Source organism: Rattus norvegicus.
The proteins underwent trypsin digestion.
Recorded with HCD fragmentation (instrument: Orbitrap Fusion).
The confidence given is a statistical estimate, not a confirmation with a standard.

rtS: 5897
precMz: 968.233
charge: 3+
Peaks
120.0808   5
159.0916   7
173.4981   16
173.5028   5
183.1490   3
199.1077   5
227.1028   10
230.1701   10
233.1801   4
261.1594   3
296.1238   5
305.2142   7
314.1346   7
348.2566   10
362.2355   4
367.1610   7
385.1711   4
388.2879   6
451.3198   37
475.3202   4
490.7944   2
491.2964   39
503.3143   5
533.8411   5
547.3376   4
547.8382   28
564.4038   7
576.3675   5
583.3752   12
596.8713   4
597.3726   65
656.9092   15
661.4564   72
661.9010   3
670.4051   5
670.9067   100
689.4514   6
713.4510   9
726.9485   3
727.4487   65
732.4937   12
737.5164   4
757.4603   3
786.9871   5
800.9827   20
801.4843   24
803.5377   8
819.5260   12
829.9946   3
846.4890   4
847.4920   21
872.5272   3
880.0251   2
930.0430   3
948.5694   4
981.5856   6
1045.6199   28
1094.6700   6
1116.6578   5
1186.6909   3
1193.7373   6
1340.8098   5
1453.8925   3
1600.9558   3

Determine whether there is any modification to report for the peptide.
Yes, the peptide bears a TMTpro tag on the N-terminus, a TMTpro tag on K1 and a TMTpro tag on K17.

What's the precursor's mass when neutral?
Using (m/z − 1.00728) × 3, the mass is 2901.677 Da.

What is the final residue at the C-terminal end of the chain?
That is lysine (K).

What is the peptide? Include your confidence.
(tmtpro)-K(tmtpro)EDLVFIFWAPESAPLK(tmtpro) (prob. 99%)

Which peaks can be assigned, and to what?
120.08  immonium F
159.09  immonium W
199.11  internal PE-CO
227.10  internal PE
261.16  internal FI
296.12  internal PES-H2O
305.21  intact tag
314.13  internal PES
385.17  internal APES
451.32  y1
491.30  b3^2+
547.84  b4^2+
564.40  y2
597.37  b5^2+
661.46  y3
661.90  b6-H2O^2+
670.91  b6^2+
727.45  b7^2+
732.49  y4
737.52  b1
800.98  b8^2+
801.48  b8^2+ isotope
819.53  y5
948.57  y6
981.59  b3
1045.62  y7
1094.67  b4
1116.66  y8
1193.74  b5
1340.81  b6
1453.89  b7
1600.96  b8

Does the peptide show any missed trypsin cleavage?
The count is 1, after K1.

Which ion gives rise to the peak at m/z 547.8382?
m/z 547.8382 represents b4^2+, namely the first 4 residues (KEDL), charge 2+.